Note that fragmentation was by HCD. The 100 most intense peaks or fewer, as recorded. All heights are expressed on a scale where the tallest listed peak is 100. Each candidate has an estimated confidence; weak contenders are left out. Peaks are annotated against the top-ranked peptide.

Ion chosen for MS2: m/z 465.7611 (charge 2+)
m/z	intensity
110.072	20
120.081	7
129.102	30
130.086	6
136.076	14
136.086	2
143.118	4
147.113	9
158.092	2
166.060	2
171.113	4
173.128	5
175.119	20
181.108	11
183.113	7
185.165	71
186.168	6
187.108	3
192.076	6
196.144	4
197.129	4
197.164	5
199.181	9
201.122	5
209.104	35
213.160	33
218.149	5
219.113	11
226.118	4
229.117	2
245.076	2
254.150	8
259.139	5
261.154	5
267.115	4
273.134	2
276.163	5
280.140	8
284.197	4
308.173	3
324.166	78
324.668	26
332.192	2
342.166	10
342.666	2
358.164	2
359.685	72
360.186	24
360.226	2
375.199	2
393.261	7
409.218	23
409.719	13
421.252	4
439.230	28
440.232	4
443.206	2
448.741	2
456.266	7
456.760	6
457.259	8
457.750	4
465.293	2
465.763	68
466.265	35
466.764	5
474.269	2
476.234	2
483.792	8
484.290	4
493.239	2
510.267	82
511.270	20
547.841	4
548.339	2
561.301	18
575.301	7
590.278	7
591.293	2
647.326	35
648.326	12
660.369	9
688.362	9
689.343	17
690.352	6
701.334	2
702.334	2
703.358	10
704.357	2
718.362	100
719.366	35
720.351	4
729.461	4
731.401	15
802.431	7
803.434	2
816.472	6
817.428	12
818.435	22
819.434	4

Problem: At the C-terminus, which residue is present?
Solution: That is arginine (R).

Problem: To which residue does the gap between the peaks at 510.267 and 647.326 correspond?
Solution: Gap 137.059: histidine (H), residue mass 137.059.

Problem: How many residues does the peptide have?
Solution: The peptide has 8 residues.

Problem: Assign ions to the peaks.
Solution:
m/z 718.362: y6
m/z 510.267: y4
m/z 324.166: y5++
m/z 359.685: y6++
m/z 185.165: a2
m/z 465.763: prec++
m/z 719.366: y6 13C
m/z 466.265: prec++ 13C
m/z 647.326: y5
m/z 209.104: int. AH
m/z 213.160: b2
m/z 439.230: y3
m/z 324.668: y5++ 13C
m/z 360.186: y6++ 13C
m/z 409.218: y7++
m/z 110.072: imm(H)
m/z 511.270: y4 13C
m/z 175.119: y1
m/z 136.076: imm(Y)
m/z 409.719: y7++ 13C
m/z 817.428: y7
m/z 648.326: y5 13C
m/z 181.108: int. AH-CO
m/z 280.140: int. AHA
m/z 393.261: a4
m/z 186.168: a2 13C
m/z 456.760: prec-H2O++
m/z 259.139: y2-NH3
m/z 466.764: prec++ 13C2
m/z 276.163: y2
m/z 421.252: b4
m/z 440.232: y3 13C
m/z 143.118: int. VA-CO
m/z 171.113: int. VA
m/z 284.197: b3
m/z 308.173: int. VAH
m/z 701.334: y6-NH3
m/z 158.092: y1-NH3
m/z 702.334: y6-NH3 13C
m/z 493.239: y4-NH3
m/z 443.206: int. AHAY

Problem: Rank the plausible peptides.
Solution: LVAHAYTR - 0.99

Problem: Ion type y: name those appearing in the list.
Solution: y1, y2, y3, y4, y5, y6 and y7.

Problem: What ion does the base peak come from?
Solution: It is y6 at m/z 718.362: the last 6 residues (AHAYTR), charge 1+.

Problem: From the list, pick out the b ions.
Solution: b2, b3 and b4.

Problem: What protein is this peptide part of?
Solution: Heme oxygenase 1 (HMOX1, P09601), residues 129 to 136; number of other genes with the same peptide: 1.